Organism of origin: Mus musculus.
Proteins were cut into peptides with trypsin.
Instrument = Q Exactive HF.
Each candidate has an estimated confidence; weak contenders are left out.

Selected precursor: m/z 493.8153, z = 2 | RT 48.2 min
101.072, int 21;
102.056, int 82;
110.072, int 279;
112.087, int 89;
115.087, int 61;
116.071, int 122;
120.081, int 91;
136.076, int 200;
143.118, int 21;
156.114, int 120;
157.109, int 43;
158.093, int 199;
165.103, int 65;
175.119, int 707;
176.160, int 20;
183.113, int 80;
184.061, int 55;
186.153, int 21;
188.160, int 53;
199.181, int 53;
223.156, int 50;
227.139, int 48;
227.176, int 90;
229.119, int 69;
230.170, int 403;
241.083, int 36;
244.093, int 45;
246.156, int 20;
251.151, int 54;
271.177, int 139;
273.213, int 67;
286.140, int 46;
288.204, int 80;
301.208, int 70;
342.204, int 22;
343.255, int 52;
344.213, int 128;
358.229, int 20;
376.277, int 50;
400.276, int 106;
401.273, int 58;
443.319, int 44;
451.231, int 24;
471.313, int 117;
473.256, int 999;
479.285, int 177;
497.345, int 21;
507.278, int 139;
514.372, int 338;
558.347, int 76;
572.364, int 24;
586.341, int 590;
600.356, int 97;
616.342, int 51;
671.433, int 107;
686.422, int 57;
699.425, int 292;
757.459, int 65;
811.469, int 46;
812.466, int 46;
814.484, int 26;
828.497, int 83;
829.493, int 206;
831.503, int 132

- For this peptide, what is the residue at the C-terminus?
  Arginine (R).

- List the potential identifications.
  {"(+229.16)-AGDLLLR": "98%"}

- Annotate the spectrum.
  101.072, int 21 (none);
102.056, int 82 (none);
110.072, int 279 (none);
112.087, int 89 (imm R-NH3);
115.087, int 61 (none);
116.071, int 122 (none);
120.081, int 91 (none);
136.076, int 200 (none);
143.118, int 21 (none);
156.114, int 120 (none);
157.109, int 43 (y1-H2O);
158.093, int 199 (y1-NH3);
165.103, int 65 (none);
175.119, int 707 (y1);
176.160, int 20 (none);
183.113, int 80 (none);
184.061, int 55 (none);
186.153, int 21 (none);
188.160, int 53 (none);
199.181, int 53 (int LL-CO);
223.156, int 50 (none);
227.139, int 48 (none);
227.176, int 90 (int LL);
229.119, int 69 (int DL);
230.170, int 403 (tag ion);
241.083, int 36 (none);
244.093, int 45 (none);
246.156, int 20 (none);
251.151, int 54 (none);
271.177, int 139 (y2-NH3);
273.213, int 67 (a1);
286.140, int 46 (int GDL);
288.204, int 80 (y2);
301.208, int 70 (b1);
342.204, int 22 (int DLL);
343.255, int 52 (none);
344.213, int 128 (none);
358.229, int 20 (b2);
376.277, int 50 (none);
400.276, int 106 (none);
401.273, int 58 (none);
443.319, int 44 (none);
451.231, int 24 (none);
471.313, int 117 (none);
473.256, int 999 (b3);
479.285, int 177 (none);
497.345, int 21 (y4-NH3);
507.278, int 139 (none);
514.372, int 338 (y4);
558.347, int 76 (a4);
572.364, int 24 (none);
586.341, int 590 (b4);
600.356, int 97 (none);
616.342, int 51 (none);
671.433, int 107 (a5);
686.422, int 57 (y6);
699.425, int 292 (b5);
757.459, int 65 (none);
811.469, int 46 (none);
812.466, int 46 (none);
814.484, int 26 (none);
828.497, int 83 (none);
829.493, int 206 (none);
831.503, int 132 (none)